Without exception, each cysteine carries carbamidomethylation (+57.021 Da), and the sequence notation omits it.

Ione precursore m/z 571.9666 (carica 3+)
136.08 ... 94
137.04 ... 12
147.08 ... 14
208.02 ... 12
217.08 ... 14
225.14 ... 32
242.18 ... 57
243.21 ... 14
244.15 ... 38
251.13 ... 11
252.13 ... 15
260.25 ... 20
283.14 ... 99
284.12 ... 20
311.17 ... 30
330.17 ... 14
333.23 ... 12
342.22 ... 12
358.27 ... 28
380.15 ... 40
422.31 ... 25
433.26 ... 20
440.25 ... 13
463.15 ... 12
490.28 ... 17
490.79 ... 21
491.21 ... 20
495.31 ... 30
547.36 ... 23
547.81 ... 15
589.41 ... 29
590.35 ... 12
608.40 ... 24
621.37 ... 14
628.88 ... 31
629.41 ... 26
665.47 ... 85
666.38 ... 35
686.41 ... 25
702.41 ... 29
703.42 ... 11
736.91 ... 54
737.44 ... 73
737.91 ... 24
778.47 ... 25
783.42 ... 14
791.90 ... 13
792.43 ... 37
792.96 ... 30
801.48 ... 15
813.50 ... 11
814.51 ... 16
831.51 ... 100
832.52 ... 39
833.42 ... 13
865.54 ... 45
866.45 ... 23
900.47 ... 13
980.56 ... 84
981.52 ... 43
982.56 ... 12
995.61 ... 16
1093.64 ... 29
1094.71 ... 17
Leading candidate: LQTDYLDSLGLHNPK (99%)
PTMs: none
Backbone bonds with an ion: 13 of 14
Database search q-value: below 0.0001
Taxon: Nitrosopumilus maritimus
Precursor neutral mass: 1712.878 Da
Residues whose order the peaks leave open: L1-Q2
Peak assignments:
immonium Y 136.08
y1 147.08
b2-NH3 225.14
b2 242.18
y2 244.15
y6^2 333.23
y3 358.27
y8^2 433.26
b4-H2O 440.25
y9^2 490.79
y4 495.31
y10^2 547.36
y5 608.40
b5 621.37
y11^2 628.88
y6 665.47
y6 M+1 666.38
y12^2 686.41
y13^2 736.91
y7 778.47
y8 865.54
y8 M+1 866.45
y9 980.56
y9 M+1 981.52
y10 1093.64
y10 M+1 1094.71

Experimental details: The biological source of the sample is Nitrosopumilus maritimus SCM1. Conditions of this sample: strain: SCM1; material: whole cells; medium: trace metal clean medium with 1 mM ammonia. The digesting enzyme was trypsin. What were the spectra measured on? Orbitrap Fusion. Low-resolution MS/MS; allow 0.5 m/z on fragment masses.